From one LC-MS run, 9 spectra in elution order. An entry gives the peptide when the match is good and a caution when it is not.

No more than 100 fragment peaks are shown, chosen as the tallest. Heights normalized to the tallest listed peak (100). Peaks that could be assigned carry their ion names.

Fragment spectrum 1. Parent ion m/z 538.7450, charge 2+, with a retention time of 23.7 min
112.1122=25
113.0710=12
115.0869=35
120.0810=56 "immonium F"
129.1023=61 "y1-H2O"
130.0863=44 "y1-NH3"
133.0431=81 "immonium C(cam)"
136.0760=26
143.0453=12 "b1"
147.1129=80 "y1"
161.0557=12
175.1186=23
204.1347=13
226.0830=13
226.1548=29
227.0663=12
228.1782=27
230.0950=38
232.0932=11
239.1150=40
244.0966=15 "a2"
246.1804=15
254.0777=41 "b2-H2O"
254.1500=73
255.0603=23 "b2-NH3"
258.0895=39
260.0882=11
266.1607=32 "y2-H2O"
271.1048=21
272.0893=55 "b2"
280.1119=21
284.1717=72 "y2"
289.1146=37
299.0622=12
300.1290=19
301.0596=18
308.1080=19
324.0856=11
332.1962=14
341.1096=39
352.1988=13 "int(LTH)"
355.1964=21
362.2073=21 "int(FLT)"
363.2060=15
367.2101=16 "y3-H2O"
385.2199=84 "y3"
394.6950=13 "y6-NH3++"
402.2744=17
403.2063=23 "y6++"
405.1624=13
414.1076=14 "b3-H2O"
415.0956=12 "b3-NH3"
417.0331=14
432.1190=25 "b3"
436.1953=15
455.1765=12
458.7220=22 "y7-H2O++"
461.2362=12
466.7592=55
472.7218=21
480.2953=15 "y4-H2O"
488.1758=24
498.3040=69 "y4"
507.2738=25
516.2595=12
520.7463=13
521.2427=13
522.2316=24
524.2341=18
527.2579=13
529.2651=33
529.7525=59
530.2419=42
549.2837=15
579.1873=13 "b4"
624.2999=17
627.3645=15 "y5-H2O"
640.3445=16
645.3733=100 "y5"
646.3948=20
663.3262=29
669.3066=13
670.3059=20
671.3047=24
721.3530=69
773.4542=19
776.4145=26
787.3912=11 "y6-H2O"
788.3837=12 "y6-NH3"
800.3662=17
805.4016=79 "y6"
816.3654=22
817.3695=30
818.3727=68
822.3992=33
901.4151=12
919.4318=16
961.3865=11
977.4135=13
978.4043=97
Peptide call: (fo)-NEC(cam)FLTHK
Certainty: 85%
Other contenders: other (15%)

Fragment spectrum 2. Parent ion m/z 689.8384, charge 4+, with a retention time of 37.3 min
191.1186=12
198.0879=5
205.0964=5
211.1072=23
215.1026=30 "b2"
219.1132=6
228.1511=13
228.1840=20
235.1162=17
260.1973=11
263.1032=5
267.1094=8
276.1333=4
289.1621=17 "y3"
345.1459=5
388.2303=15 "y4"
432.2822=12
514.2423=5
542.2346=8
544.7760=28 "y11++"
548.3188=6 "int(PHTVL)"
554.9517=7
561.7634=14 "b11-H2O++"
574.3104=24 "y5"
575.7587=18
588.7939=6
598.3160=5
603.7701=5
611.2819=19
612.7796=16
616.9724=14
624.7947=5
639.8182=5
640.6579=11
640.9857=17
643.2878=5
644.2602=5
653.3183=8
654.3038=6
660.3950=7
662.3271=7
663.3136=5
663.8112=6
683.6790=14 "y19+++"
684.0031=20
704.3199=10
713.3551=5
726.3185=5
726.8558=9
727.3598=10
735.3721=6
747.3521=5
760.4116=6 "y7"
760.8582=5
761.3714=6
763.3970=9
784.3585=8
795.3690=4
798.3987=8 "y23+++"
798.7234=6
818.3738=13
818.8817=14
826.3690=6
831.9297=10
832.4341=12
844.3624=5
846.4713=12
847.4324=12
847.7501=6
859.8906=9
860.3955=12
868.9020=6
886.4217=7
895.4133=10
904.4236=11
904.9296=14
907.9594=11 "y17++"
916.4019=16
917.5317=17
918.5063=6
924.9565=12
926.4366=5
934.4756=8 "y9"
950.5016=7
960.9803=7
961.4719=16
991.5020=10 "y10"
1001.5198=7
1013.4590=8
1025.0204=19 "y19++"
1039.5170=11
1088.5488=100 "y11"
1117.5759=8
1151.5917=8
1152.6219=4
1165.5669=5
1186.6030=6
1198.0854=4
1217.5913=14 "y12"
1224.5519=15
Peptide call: VDFGSAEPHTVLFHEPGSSSVWVGGR via the M+2 peak
Certainty: 99%

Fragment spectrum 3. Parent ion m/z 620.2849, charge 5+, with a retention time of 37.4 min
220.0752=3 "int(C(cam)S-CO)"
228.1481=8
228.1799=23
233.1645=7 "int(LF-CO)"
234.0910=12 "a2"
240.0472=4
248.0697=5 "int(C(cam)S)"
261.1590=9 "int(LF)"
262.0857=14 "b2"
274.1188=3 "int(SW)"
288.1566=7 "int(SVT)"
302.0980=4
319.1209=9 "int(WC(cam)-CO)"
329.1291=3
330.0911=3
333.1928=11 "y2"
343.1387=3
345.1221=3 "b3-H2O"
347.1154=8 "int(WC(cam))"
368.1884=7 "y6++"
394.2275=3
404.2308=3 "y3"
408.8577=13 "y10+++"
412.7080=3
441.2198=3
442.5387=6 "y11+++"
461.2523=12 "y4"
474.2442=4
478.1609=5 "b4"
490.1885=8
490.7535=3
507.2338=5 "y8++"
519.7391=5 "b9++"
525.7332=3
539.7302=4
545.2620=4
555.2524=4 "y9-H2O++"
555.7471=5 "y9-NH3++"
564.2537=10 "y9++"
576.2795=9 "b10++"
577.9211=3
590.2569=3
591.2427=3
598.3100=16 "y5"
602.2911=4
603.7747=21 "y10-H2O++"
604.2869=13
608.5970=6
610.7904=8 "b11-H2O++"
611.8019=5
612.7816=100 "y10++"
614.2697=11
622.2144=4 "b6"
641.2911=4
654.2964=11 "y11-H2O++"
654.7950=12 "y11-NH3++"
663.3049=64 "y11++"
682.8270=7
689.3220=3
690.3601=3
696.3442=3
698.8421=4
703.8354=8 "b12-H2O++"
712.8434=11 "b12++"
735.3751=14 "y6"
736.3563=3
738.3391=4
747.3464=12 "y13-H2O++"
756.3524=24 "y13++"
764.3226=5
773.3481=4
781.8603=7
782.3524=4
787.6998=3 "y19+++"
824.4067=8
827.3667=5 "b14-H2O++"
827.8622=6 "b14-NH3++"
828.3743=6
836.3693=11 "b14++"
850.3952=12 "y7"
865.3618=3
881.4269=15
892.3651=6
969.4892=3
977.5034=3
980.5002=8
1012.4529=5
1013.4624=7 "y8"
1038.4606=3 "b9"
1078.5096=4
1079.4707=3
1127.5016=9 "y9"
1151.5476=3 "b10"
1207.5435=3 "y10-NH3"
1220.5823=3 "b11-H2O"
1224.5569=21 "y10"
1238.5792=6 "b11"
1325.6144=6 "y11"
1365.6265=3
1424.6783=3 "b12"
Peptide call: C(cam)TTDGSLFRISWC(cam)SVTPNYDHHGAWK via the M+2 peak
Certainty: 99%

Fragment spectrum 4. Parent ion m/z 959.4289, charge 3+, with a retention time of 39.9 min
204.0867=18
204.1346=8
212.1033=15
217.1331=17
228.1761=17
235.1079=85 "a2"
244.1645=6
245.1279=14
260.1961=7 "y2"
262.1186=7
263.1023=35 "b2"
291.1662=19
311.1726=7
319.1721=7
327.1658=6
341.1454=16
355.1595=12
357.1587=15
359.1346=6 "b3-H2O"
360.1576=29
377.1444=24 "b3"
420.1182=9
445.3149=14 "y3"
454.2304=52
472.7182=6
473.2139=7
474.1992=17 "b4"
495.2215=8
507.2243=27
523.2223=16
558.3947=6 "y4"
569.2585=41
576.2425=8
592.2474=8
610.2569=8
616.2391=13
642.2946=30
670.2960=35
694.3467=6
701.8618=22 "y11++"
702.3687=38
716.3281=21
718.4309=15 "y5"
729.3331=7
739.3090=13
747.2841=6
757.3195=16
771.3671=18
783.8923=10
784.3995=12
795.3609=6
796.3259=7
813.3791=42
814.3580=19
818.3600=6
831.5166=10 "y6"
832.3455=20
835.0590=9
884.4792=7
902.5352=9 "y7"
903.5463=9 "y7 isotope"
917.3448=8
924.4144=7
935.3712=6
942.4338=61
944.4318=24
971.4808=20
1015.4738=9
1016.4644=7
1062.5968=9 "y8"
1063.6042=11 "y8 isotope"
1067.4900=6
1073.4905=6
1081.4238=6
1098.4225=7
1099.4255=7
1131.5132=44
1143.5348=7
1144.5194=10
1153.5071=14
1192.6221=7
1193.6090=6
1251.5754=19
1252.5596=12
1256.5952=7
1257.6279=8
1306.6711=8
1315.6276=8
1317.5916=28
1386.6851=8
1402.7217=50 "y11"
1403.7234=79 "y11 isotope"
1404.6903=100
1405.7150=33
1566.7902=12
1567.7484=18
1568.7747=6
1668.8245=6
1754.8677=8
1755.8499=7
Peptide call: DFNPVC(cam)GSDMSTYPNEC(cam)ALC(cam)LK(cam)IK
Certainty: 35%
Other contenders: other (65%)

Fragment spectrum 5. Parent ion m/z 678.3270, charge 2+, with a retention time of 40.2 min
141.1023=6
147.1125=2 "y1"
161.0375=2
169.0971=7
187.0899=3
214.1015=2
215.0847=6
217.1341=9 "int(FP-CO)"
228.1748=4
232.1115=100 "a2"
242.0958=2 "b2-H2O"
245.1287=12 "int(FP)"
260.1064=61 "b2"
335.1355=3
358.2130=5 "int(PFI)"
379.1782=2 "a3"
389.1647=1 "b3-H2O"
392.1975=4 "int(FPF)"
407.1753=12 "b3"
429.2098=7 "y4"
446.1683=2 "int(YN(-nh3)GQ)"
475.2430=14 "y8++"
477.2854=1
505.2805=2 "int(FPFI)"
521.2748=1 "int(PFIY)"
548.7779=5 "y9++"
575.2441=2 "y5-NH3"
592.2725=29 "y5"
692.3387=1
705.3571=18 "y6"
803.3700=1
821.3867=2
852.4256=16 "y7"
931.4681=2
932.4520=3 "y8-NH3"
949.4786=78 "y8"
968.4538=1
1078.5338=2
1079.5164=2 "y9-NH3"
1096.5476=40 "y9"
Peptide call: C(cam)VFPFIYN(-nh3)GQK
Certainty: 50%
Other contenders: C(cam)VFPFIYNGQ(-nh3)K (20%); other (30%)
The site of the modification is ambiguous.

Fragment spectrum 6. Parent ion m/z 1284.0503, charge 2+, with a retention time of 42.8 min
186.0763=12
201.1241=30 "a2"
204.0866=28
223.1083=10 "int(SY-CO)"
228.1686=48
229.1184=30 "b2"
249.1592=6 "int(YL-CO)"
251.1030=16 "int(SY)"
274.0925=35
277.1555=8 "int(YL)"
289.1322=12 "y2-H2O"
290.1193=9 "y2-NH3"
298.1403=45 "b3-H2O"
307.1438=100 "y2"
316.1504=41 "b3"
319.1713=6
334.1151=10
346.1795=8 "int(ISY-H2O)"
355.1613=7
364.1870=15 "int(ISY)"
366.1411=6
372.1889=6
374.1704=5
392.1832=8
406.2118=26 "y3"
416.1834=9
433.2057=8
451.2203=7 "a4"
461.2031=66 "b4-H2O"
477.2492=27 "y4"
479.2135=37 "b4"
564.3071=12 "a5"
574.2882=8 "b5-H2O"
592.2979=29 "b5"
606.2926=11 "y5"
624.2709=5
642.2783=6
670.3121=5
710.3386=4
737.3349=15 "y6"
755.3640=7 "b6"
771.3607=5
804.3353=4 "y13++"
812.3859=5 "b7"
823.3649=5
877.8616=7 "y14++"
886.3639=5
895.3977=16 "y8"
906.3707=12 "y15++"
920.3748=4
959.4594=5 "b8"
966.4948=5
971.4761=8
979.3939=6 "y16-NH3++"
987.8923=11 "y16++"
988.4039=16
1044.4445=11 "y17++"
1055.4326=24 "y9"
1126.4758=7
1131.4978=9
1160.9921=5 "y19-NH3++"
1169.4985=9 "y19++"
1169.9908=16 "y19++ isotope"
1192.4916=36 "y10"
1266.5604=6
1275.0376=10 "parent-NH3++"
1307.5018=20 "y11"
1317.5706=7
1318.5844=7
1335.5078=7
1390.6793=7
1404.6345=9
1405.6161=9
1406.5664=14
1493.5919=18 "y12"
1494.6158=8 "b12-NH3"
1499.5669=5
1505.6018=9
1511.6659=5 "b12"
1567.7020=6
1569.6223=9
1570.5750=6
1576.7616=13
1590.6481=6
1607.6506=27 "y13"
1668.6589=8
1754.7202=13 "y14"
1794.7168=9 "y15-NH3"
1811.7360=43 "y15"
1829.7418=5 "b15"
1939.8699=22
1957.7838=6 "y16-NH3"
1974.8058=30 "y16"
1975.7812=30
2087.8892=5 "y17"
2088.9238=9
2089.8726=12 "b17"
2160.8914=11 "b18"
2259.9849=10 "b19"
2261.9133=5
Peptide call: DISYLYGFNWDHC(cam)GTMEAVC(cam)K via the M+1 peak
Certainty: 99%

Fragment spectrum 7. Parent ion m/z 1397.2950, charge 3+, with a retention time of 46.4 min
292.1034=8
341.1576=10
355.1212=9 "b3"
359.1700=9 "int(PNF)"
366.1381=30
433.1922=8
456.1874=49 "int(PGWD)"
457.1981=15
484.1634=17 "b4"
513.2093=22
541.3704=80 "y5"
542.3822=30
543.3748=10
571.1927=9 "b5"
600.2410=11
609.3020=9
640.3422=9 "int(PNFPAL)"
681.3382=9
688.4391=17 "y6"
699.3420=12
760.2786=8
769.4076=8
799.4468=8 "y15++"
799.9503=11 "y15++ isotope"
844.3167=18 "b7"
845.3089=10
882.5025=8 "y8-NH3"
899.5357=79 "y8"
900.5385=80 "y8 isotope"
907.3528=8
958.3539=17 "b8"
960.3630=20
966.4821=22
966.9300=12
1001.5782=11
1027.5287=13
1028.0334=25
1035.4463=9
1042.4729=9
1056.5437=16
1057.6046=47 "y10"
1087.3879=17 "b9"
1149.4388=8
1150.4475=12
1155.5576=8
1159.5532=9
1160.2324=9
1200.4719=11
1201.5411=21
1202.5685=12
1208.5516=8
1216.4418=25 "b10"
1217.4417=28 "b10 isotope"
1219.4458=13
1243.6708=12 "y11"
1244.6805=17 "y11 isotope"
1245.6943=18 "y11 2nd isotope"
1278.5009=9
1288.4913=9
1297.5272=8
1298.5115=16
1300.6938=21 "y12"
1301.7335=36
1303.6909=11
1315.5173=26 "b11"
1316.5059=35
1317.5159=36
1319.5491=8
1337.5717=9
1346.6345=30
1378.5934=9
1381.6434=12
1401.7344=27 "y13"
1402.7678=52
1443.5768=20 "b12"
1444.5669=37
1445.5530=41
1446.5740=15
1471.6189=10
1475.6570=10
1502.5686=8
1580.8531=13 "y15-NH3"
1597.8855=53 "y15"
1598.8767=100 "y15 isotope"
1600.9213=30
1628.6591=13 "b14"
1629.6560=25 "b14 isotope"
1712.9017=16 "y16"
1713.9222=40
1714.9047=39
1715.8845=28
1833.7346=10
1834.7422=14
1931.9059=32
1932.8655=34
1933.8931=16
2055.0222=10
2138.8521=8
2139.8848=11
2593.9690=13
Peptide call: GC(cam)HESC(cam)LNEEVQGQGFC(cam)SGPGWDPVTGWGTPNFPALLK via the M+1 peak
Certainty: 98%

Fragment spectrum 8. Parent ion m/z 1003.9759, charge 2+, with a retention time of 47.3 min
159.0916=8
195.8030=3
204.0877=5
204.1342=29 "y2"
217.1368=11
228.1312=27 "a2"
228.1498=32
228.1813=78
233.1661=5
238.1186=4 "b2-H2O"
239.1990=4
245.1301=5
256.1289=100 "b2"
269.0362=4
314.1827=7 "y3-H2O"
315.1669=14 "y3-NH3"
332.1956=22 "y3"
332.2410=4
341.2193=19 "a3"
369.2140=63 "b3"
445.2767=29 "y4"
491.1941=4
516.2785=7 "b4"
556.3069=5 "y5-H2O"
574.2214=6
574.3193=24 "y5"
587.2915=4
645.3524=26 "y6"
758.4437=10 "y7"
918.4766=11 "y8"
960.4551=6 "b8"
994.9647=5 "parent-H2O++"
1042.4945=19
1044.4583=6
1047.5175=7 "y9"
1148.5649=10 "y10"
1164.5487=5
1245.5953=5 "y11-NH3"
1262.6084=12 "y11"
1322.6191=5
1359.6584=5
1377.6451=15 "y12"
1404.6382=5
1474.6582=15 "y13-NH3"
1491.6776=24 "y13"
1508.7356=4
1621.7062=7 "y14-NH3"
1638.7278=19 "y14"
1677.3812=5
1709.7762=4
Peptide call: (fo)-NLLFNDNTEC(cam)LAELQGK
Certainty: 85%
Other contenders: other (15%)

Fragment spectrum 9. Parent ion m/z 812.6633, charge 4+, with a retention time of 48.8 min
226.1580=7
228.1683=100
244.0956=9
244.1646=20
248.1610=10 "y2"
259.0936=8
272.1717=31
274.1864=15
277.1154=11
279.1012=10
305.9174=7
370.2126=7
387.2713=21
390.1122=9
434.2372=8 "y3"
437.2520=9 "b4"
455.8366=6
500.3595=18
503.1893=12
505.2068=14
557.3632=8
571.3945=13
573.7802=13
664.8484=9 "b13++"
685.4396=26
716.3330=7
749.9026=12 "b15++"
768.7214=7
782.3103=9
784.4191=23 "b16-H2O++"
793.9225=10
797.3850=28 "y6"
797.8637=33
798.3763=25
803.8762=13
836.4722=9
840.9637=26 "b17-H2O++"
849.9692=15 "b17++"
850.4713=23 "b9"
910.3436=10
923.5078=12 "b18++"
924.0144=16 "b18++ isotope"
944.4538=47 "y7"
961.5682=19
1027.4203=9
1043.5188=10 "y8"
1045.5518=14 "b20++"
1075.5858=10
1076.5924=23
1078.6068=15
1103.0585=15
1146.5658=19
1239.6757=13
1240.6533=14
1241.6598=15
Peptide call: TVVHGGSLVPHPFGISLFEDNVFFTDWTK via the M+1 peak
Certainty: 90%

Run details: The biological source of the sample is Equus caballus. Paired proteomic comparison of seminal plasma and spermatozoa fractions obtained from the same ejaculates of adult stallions. The aim is to compare abundance-based functional specialization between the two semen compartments. Conditions of this sample: material: seminal plasma. Peptides were produced with trypsin as the protease. MS2 spectra: HCD, acquired on Q Exactive HF.